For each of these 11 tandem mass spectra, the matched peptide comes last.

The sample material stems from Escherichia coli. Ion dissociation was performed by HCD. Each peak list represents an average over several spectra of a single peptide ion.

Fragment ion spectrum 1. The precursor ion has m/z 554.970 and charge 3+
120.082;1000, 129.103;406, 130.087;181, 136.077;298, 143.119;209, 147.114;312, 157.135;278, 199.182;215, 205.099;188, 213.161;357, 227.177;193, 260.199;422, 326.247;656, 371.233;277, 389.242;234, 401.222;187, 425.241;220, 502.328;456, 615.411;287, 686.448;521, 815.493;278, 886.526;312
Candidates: {"FGLTETQAEAILELK": "firm, 99%"}
Modifications: none
Backbone bonds with an ion: 9 of 14
Protein match: DNA topoisomerase 4 subunit A (parC, P0AFI2)
Assignments: F immonium at 120.082, y(1)-H2O+ at 129.103, y(1)-NH3+ at 130.087, y(1)+ at 147.114, int(IL-CO) at 199.182, b(2)+ at 205.099, int(IL) at 227.177, y(2)+ at 260.199, y(3)-H2O+ at 371.233, y(3)+ at 389.242, b(4)-H2O+ at 401.222, y(4)+ at 502.328, y(5)+ at 615.411, y(6)+ at 686.448, y(7)+ at 815.493, y(8)+ at 886.526

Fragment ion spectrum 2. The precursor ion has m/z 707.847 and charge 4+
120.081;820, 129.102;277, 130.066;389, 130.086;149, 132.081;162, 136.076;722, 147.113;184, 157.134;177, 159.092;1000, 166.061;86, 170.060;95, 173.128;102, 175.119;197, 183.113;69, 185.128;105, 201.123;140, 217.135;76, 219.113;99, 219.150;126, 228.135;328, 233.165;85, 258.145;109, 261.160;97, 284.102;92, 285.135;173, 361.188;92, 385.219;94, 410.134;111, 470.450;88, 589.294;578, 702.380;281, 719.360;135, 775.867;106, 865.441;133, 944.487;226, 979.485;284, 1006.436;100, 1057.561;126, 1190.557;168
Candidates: {"FHDKESDFLAFVNLWNYLGEQQK": "good, 90%"}
Modifications: none
Backbone bonds with an ion: 9 of 22
Protein match: ATP-dependent RNA helicase HrpA (hrpA, P43329)
Assignments: F immonium at 120.081, y(1)-H2O+ at 129.102, y(1)-NH3+ at 130.086, Y immonium at 136.076, y(1)+ at 147.113, int(LA-CO) at 157.134, W immonium at 159.092, int(LA) at 185.128, int(AF) at 219.113, int(NL) at 228.135, int(FL-CO) at 233.165, y(2)-NH3+ at 258.145, int(FL) at 261.160, b(2)+ at 285.135, int(FVN) at 361.188, y(3)-H2O+ at 385.219, y(5)+ at 589.294, y(6)+ at 702.380, b(13)++ at 775.867, y(7)+ at 865.441, y(8)+ at 979.485, b(8)+ at 1006.436, b(10)+ at 1190.557

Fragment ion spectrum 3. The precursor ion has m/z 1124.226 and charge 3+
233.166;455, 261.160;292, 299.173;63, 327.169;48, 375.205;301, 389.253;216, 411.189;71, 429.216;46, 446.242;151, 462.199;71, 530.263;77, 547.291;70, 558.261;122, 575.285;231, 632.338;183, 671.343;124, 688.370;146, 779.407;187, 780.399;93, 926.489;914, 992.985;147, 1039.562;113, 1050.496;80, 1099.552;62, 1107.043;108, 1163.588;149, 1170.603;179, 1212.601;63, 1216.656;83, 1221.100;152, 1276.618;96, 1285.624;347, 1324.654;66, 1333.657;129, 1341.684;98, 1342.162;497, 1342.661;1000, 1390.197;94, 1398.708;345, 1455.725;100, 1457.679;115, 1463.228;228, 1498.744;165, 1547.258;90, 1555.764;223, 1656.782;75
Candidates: {"FLNAEIIEDILDRTAAQDGDMIFFGADNKK": "firm, 99%"}
Modifications: none
Backbone bonds with an ion: 19 of 29
Protein match: Aspartate--tRNA ligase (aspS, P21889)
Assignments: a(2)+ at 233.166, b(2)+ at 261.160, int(LNA) at 299.173, b(3)+ at 375.205, y(3)+ at 389.253, b(4)-NH3+ at 429.216, b(4)+ at 446.242, a(5)+ at 547.291, b(5)-NH3+ at 558.261, b(5)+ at 575.285, y(6)+ at 632.338, b(6)-NH3+ at 671.343, b(6)+ at 688.370, y(7)+ at 779.407, y(7)+ M+1 at 780.399, y(18)++ at 992.985, y(9)+ at 1039.562, y(19)++ at 1050.496, y(20)++ at 1107.043, y(21)++ at 1163.588, y(10)+ at 1170.603, y(22)++ at 1221.100, y(23)-H2O++ at 1276.618, y(11)+ at 1285.624, y(24)-NH3++ at 1333.657, y(24)++ at 1342.162, y(12)+ at 1342.661, y(13)+ at 1457.679, y(26)++ at 1463.228, y(27)++ at 1498.744, y(28)-NH3++ at 1547.258, y(28)++ at 1555.764, y(15)+ at 1656.782

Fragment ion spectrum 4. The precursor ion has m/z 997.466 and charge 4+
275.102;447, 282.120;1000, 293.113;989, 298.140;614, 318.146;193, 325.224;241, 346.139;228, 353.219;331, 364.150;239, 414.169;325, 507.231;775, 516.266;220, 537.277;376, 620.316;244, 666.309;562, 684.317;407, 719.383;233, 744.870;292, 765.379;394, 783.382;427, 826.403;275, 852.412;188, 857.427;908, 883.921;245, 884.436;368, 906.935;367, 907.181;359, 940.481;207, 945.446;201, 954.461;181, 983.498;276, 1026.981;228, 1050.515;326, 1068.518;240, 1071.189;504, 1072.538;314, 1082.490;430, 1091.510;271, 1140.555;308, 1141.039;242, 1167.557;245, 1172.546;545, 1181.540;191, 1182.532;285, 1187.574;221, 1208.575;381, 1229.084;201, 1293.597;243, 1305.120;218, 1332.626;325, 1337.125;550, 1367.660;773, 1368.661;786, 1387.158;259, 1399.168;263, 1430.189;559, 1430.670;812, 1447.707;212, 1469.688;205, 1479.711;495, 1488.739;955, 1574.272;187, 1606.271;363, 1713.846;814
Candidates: {"EYAPAEDPGVVSVSEIYQYYKEHGYETVVM(ox)GASFR": "firm, 98%"}
Modifications: oxidation on M30
Backbone bonds with an ion: 17 of 34
Protein match: Transaldolase B (talB, P0A870)
Assignments: b(2)-H2O+ at 275.102, b(2)+ at 293.113, int(PAE) at 298.140, b(3)-H2O+ at 346.139, int(PGVV) at 353.219, b(3)+ at 364.150, y(5)+ at 537.277, y(6)-CH4SO+ at 620.316, y(6)-H2O+ at 666.309, y(6)+ at 684.317, y(7)-CH4SO+ at 719.383, y(7)-H2O+ at 765.379, y(7)+ at 783.382, y(16)++ at 945.446, y(9)+ at 983.498, y(17)++ at 1026.981, y(28)+++ at 1071.189, y(18)-NH3++ at 1082.490, y(19)-CH4SO++ at 1140.555, y(19)-CH4SO++ M+1 at 1141.039, y(19)++ at 1172.546, y(32)+++ at 1208.575, y(20)++ at 1229.084, y(21)++ at 1293.597, y(22)-CH4SO++ at 1305.120, y(12)+ at 1332.626, y(22)++ at 1337.125, y(24)++ at 1430.189, y(24)++ M+1 at 1430.670, y(25)-CH4SO++ at 1447.707, y(13)+ at 1469.688, y(25)++ at 1479.711, y(28)-CH4SO++ at 1574.272, y(28)++ at 1606.271

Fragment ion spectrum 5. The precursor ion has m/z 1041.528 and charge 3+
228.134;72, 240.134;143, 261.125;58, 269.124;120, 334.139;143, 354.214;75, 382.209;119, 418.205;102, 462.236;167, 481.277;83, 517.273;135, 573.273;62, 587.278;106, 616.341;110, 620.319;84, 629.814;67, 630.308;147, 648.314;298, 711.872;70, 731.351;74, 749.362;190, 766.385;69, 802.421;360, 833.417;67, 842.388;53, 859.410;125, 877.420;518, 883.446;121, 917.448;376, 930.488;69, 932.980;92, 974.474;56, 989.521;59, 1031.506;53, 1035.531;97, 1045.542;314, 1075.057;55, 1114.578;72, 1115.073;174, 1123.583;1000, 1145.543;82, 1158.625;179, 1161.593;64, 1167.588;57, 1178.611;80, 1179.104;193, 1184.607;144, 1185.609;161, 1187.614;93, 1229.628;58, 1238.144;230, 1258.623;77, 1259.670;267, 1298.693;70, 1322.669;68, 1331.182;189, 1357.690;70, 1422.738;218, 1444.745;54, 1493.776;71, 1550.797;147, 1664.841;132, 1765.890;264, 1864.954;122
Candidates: {"FGEKWTQPGNIVTNGAYTLKDWVVNER": "firm, 99%"}
Modifications: none
Backbone bonds with an ion: 21 of 26
Protein match: Periplasmic oligopeptide-binding protein OppA (oppA, P23843)
Assignments: int(NI) at 228.134, int(PGN) at 269.124, b(3)+ at 334.139, int(PGNI) at 382.209, y(3)+ at 418.205, b(4)+ at 462.236, int(PGNIV) at 481.277, y(4)+ at 517.273, b(10)++ at 573.273, y(5)+ at 616.341, a(5)+ at 620.319, b(11)++ at 629.814, b(5)-H2O+ at 630.308, b(5)+ at 648.314, y(11)++ at 711.872, b(6)-H2O+ at 731.351, b(6)+ at 749.362, y(6)+ at 802.421, b(7)-H2O+ at 859.410, b(7)+ at 877.420, y(15)++ at 883.446, y(7)+ at 917.448, y(24)+++ at 930.488, y(16)++ at 932.980, b(8)+ at 974.474, y(17)++ at 989.521, parent-H2O+++ at 1035.531, y(8)+ at 1045.542, y(19)++ at 1075.057, y(20)-H2O++ at 1114.578, y(20)-NH3++ at 1115.073, y(20)++ at 1123.583, b(10)+ at 1145.543, y(9)+ at 1158.625, y(21)-H2O++ at 1178.611, y(21)-NH3++ at 1179.104, y(21)++ at 1187.614, y(22)-NH3++ at 1229.628, y(22)++ at 1238.144, b(11)+ at 1258.623, y(10)+ at 1259.670, y(23)-NH3++ at 1322.669, y(23)++ at 1331.182, b(12)+ at 1357.690, y(11)+ at 1422.738, y(12)+ at 1493.776, y(13)+ at 1550.797, y(14)+ at 1664.841, y(15)+ at 1765.890, y(16)+ at 1864.954

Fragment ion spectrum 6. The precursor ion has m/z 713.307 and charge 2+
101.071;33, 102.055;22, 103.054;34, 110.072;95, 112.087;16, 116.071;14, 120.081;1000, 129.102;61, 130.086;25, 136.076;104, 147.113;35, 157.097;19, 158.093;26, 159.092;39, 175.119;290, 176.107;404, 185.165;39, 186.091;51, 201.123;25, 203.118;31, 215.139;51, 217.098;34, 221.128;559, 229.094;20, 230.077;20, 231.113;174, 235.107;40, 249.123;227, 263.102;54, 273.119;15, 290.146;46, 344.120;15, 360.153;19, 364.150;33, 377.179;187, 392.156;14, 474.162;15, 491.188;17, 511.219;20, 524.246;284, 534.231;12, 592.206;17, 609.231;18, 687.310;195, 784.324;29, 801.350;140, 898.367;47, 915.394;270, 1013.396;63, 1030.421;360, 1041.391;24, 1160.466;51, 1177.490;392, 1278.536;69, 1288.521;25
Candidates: {"FTFDNNYFSDR": "firm, 99%"}
Modifications: none
Backbone bonds with an ion: 10 of 10
Protein match: UDP-galactopyranose mutase (glf, P37747)
Assignments: R-NH3 immonium at 112.087, F immonium at 120.081, Y immonium at 136.076, y(1)-NH3+ at 158.093, y(1)+ at 175.119, int(FS-H2O) at 217.098, a(2)+ at 221.128, int(NN) at 229.094, int(DN) at 230.077, b(2)-H2O+ at 231.113, int(FS) at 235.107, b(2)+ at 249.123, int(FD) at 263.102, y(2)-NH3+ at 273.119, y(2)+ at 290.146, int(DNN) at 344.120, y(3)-NH3+ at 360.153, int(TFD) at 364.150, y(3)+ at 377.179, int(NNY) at 392.156, int(FDNN) at 491.188, b(4)+ at 511.219, y(4)+ at 524.246, y(5)+ at 687.310, y(6)-NH3+ at 784.324, y(6)+ at 801.350, y(7)-NH3+ at 898.367, y(7)+ at 915.394, y(8)-NH3+ at 1013.396, y(8)+ at 1030.421, y(9)-NH3+ at 1160.466, y(9)+ at 1177.490, y(10)+ at 1278.536

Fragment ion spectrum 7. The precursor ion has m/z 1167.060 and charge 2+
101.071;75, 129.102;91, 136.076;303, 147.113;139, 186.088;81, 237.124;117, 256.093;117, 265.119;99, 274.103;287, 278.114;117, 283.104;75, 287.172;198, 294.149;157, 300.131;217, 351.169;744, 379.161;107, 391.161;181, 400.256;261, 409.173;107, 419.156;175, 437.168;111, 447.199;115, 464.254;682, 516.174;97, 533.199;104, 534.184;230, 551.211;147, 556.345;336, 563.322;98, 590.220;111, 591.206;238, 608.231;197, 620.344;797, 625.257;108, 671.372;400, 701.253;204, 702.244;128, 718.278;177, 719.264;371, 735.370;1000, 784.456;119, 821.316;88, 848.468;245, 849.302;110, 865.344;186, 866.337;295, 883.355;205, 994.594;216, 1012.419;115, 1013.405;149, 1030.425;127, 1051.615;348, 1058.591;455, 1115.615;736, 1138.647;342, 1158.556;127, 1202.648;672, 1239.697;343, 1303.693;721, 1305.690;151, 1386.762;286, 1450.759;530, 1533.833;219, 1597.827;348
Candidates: {"GDTYNGQFFTSGPLIDGVLGM(ox)K": "firm, 99%"}
Modifications: oxidation on M21
Backbone bonds with an ion: 17 of 21
Protein match: Colicin I receptor (cirA, P17315)
Assignments: Q immonium at 101.071, y(1)-H2O+ at 129.102, Y immonium at 136.076, y(1)+ at 147.113, int(GQ) at 186.088, int(TY-CO) at 237.124, b(3)-H2O+ at 256.093, int(TY) at 265.119, b(3)+ at 274.103, int(YN) at 278.114, y(3)-CH4SO+ at 287.172, y(2)+ at 294.149, int(NGQ) at 300.131, y(3)+ at 351.169, int(TYN) at 379.161, y(4)-CH4SO+ at 400.256, a(4)+ at 409.173, b(4)-H2O+ at 419.156, b(4)+ at 437.168, int(NGQF) at 447.199, y(4)+ at 464.254, b(5)-H2O+ at 533.199, b(5)-NH3+ at 534.184, b(5)+ at 551.211, y(6)-CH4SO+ at 556.345, y(5)+ at 563.322, b(6)-H2O+ at 590.220, b(6)-NH3+ at 591.206, b(6)+ at 608.231, y(6)+ at 620.344, y(7)-CH4SO+ at 671.372, b(7)-H2O+ at 718.278, b(7)-NH3+ at 719.264, y(7)+ at 735.370, y(8)-CH4SO+ at 784.456, b(8)-H2O+ at 865.344, b(8)-NH3+ at 866.337, b(8)+ at 883.355, y(10)-CH4SO+ at 994.594, b(9)-H2O+ at 1012.419, b(9)-NH3+ at 1013.405, b(9)+ at 1030.425, y(11)-CH4SO+ at 1051.615, y(10)+ at 1058.591, y(11)+ at 1115.615, y(12)-CH4SO+ at 1138.647, parent-NH3++ at 1158.556, y(12)+ at 1202.648, y(13)-CH4SO+ at 1239.697, y(13)+ at 1303.693, y(14)-CH4SO+ at 1386.762, y(14)+ at 1450.759, y(15)-CH4SO+ at 1533.833, y(15)+ at 1597.827

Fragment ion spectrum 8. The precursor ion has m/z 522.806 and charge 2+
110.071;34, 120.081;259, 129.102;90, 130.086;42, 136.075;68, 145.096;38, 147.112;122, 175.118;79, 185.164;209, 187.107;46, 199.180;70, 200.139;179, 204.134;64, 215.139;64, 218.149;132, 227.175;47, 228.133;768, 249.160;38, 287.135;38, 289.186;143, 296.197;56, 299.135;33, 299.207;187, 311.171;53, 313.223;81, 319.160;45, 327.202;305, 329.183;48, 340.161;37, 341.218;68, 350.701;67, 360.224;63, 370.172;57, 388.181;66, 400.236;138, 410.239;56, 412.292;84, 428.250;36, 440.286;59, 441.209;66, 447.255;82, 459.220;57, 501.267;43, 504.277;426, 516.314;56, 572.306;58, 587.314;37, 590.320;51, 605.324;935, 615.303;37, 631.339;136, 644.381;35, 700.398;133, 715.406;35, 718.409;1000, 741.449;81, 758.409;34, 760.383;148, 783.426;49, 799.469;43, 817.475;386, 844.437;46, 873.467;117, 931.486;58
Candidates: {"GGIVLTGSAAAK": "firm, 99%"}
Modifications: none
Backbone bonds with an ion: 9 of 11
Protein match: Co-chaperonin GroES (groES, P0A6F9)
Assignments: y(1)-H2O+ at 129.102, y(1)-NH3+ at 130.086, y(1)+ at 147.112, a(3)+ at 200.139, int(LT) at 215.139, y(2)+ at 218.149, b(3)+ at 228.133, int(GSAA) at 287.135, y(3)+ at 289.186, a(4)+ at 299.207, b(4)+ at 327.202, y(8)-H2O++ at 350.701, y(4)+ at 360.224, y(9)-H2O++ at 400.236, a(5)+ at 412.292, b(5)+ at 440.286, y(5)+ at 447.255, y(6)+ at 504.277, y(7)-H2O+ at 587.314, y(7)+ at 605.324, y(8)-H2O+ at 700.398, y(8)+ at 718.409, y(9)-H2O+ at 799.469, y(9)+ at 817.475

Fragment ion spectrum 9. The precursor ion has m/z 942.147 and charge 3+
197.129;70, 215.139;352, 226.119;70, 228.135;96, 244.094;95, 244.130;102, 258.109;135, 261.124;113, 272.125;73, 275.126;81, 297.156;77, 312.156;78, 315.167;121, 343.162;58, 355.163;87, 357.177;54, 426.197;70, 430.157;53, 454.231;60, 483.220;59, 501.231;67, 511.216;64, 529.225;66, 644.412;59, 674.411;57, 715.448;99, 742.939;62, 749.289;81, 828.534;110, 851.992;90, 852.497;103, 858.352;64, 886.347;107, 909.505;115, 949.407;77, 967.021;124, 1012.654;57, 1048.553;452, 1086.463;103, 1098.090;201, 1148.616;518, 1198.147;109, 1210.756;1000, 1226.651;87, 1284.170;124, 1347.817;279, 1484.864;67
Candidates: {"GEAN(deam)GVTVYDDFAHHPTAILATLAALR": "firm, 99%"}
Modifications: deamidation on N4
Backbone bonds with an ion: 16 of 26
Protein match: UDP-N-acetylmuramate--L-alanyl-gamma-D-glutamyl-meso-2,6-diaminoheptandioate ligase (mpl, P37773)
Assignments: int(TL-H2O) at 197.129, int(TL) at 215.139, int(AN(deam)G) at 244.094, b(3)+ at 258.109, int(N(deam)GV) at 272.125, int(HH) at 275.126, int(AN(deam)GV) at 343.162, b(5)+ at 430.157, a(6)+ at 501.231, b(6)-H2O+ at 511.216, b(6)+ at 529.225, y(6)+ at 644.412, y(13)++ at 674.411, y(7)+ at 715.448, y(14)++ at 742.939, y(8)+ at 828.534, y(16)++ at 851.992, y(16)++ M+1 at 852.497, y(17)++ at 909.505, y(18)++ at 967.021, y(10)+ at 1012.654, y(19)++ at 1048.553, y(20)++ at 1098.090, y(21)++ at 1148.616, y(22)++ at 1198.147, y(12)+ at 1210.756, y(23)++ at 1226.651, y(24)++ at 1284.170, y(13)+ at 1347.817, y(14)+ at 1484.864

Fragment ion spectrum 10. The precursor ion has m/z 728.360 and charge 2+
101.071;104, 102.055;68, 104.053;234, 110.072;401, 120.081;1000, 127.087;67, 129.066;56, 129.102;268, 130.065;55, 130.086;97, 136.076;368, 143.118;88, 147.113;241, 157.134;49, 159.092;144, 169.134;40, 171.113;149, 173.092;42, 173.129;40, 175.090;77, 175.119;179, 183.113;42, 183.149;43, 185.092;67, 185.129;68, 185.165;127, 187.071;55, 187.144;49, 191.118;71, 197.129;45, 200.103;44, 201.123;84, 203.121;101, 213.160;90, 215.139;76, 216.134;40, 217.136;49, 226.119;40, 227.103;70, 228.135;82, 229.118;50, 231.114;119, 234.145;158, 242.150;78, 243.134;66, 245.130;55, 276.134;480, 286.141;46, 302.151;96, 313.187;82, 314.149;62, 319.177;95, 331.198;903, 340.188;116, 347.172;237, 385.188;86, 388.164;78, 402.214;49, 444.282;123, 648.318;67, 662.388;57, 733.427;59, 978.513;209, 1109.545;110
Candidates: {"GAFAMGGMAAFIPSK": "firm, 99%"}
Modifications: none
Backbone bonds with an ion: 10 of 14
Protein match: Malate synthase A (aceB, P08997)
Assignments: a(2)+ at 101.071, M immonium at 104.053, F immonium at 120.081, b(2)+ at 129.066, y(1)-H2O+ at 129.102, y(1)-NH3+ at 130.086, y(1)+ at 147.113, int(PS) at 185.092, y(2)-H2O+ at 216.134, y(2)+ at 234.145, b(3)+ at 276.134, y(3)-H2O+ at 313.187, a(4)+ at 319.177, y(3)+ at 331.198, b(4)+ at 347.172, y(4)+ at 444.282, y(6)+ at 662.388, y(7)+ at 733.427, y(10)+ at 978.513, y(11)+ at 1109.545

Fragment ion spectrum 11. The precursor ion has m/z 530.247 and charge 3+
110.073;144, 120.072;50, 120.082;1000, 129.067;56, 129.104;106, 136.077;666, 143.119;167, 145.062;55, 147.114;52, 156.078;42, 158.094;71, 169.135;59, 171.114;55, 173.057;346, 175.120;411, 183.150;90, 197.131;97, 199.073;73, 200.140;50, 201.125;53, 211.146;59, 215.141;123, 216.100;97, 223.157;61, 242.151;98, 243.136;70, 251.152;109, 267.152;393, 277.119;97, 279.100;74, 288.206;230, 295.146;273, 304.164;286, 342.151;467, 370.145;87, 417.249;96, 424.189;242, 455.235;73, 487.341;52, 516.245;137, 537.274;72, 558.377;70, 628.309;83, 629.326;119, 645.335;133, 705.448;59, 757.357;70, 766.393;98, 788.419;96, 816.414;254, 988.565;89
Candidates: {"FFELYDENNELR": "firm, 99%"}
Modifications: none
Backbone bonds with an ion: 7 of 11
Protein match: Oligopeptidase A (prlC, P27298)
Assignments: F immonium at 120.082, Y immonium at 136.077, y(1)-NH3+ at 158.094, y(1)+ at 175.120, int(EL-CO) at 215.141, int(EL) at 243.136, a(2)+ at 267.152, int(FE) at 277.119, int(YD) at 279.100, y(2)+ at 288.206, b(2)+ at 295.146, y(3)+ at 417.249, b(3)+ at 424.189, b(4)+ at 537.274, y(5)-NH3+ at 628.309, y(5)+ at 645.335, y(6)-NH3+ at 757.357